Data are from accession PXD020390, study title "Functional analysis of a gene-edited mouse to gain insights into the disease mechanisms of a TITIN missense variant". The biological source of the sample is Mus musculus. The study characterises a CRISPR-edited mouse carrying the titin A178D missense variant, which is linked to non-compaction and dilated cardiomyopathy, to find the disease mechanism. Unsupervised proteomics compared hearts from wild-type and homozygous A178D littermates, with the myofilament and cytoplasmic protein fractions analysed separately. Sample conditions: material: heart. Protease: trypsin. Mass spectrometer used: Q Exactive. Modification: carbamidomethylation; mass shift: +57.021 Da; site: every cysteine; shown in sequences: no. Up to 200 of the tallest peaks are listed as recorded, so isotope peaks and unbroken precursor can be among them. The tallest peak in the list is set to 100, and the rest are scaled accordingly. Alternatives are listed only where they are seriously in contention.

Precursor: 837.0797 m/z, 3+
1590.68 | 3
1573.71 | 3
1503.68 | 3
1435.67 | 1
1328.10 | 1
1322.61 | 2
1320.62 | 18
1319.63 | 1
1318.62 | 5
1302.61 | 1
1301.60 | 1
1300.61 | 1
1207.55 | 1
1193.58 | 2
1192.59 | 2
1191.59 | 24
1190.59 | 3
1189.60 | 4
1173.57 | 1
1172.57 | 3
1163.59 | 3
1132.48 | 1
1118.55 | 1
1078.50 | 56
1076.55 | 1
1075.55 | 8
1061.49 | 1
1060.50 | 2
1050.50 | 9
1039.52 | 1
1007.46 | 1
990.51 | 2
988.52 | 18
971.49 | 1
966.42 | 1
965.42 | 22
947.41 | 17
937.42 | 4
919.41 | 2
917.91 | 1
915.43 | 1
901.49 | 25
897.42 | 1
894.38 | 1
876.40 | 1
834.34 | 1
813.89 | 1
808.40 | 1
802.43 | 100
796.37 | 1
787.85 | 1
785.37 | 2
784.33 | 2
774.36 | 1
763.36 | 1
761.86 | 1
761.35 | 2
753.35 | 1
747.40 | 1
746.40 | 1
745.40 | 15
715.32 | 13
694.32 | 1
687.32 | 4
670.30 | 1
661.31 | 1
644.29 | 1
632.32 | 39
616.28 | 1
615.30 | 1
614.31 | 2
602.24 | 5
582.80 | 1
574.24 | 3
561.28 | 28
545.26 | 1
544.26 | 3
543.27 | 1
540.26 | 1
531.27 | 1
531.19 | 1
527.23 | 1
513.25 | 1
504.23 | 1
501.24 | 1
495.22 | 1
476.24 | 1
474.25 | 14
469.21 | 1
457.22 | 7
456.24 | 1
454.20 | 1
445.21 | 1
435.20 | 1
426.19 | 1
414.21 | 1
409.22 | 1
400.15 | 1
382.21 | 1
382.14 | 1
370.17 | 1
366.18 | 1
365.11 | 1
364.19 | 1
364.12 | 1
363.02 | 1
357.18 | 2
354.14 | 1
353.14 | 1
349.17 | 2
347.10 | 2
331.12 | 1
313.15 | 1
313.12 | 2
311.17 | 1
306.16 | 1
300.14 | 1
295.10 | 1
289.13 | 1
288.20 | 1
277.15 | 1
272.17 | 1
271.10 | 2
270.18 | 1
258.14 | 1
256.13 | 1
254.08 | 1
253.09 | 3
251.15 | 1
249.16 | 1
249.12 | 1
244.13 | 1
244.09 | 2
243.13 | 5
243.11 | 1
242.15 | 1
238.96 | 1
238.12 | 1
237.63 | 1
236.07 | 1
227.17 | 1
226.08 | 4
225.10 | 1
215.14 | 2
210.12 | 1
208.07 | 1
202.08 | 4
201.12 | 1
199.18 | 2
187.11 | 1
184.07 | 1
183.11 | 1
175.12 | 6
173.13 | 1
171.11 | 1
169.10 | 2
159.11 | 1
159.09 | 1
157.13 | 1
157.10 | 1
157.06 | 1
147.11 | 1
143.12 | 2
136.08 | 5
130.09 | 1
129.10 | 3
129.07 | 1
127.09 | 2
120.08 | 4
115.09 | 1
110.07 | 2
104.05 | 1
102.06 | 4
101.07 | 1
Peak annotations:
175.12	y1 +R
306.16	y2 +M
474.25	y4 +PA
237.63	y4++
561.28	y5 +S
632.32	y6 +A
745.40	y7 +L
802.43	y8 +G
901.49	y9 +V
988.52	y10 +S
1075.55	y11 +S
1189.60	y12 +N
602.24	b5
715.32	b6 +L
965.42	b8 +SY
1078.50	b9 +L
1191.59	b10 +L
1320.62	b11 +E
761.35	b13++ +NS
289.13	y2-NH3
456.24	y4-H2O
457.22	y4-NH3
543.27	y5-H2O
544.26	y5-NH3
614.31	y6-H2O
971.49	y10-NH3
1172.57	y12-NH3
947.41	b8-H2O
1060.50	b9-H2O
1503.68	b13-H2O
574.24	a5
687.32	a6
937.42	a8
1163.59	a10
129.10	internal VG-CO
143.12	internal GL-CO
157.10	internal VG
159.11	internal SV-CO
169.10	internal PA
171.11	internal GL
173.13	internal LS-CO
183.11	internal LS-H2O
184.07	internal NS-H2O
187.11	internal SV
199.18	internal LL-CO
201.12	internal LS
202.08	internal NS
215.14	internal LE-CO
225.10	internal DH-CO
226.08	internal EN-H2O
227.17	internal LL
238.12	internal ASP-H2O
242.15	internal GLA
243.13	internal LE
244.09	internal EN
244.13	internal SVG
249.16	internal YL-CO
251.15	internal HL
253.09	internal DH
256.13	internal ASP
270.18	internal VGL
277.15	internal YL
300.14	internal PAM
313.12	internal ENS-H2O
331.12	internal ENS
357.18	internal LEN
364.19	internal LSY
366.18	internal DHL
513.25	internal FDHL
102.06	Imm-E
104.05	Imm-M
110.07	Imm-H
120.08	Imm-F
136.08	Imm-Y
545.26	y5-NH3 13C
746.40	y7 13C
966.42	b8 13C
1076.55	y11 13C
1173.57	y12-NH3 13C
1192.59	b10 13C
Likeliest peptide: AMFDHLSYLLENSSVGLASPAMR (confidence 0.99)
Modifications: none
Chemical formula: C110H173N29O34S2
Monoisotopic mass: 2508.2141 Da
Precursor error: +1.3 ppm
Bond coverage: 16 of 22
Protein's organism: Mus musculus